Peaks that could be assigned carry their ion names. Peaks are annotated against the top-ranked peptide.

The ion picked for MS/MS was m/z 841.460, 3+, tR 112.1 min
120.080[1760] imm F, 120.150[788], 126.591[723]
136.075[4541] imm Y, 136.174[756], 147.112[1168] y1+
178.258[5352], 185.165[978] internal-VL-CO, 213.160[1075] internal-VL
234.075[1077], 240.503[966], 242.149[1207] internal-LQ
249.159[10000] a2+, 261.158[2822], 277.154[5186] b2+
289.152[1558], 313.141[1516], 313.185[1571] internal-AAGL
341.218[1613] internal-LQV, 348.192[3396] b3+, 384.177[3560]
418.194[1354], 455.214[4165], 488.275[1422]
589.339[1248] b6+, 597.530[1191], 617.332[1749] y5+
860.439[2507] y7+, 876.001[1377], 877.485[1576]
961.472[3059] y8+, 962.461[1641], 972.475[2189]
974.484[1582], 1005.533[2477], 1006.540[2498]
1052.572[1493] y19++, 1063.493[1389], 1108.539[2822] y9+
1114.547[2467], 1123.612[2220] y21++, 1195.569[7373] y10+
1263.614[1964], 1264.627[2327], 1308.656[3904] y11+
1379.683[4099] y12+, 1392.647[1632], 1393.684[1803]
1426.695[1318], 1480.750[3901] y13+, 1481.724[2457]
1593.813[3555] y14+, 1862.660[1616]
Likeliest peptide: LYAAGLLQVLTALSFTNEAYHVK
Probability: 99%
Runners-up: nothing close
Modifications: none | Bond coverage: 14 of 22

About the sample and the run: Sample details: organism: Saccharomyces cerevisiae. The protease here was trypsin. Fragmented using HCD.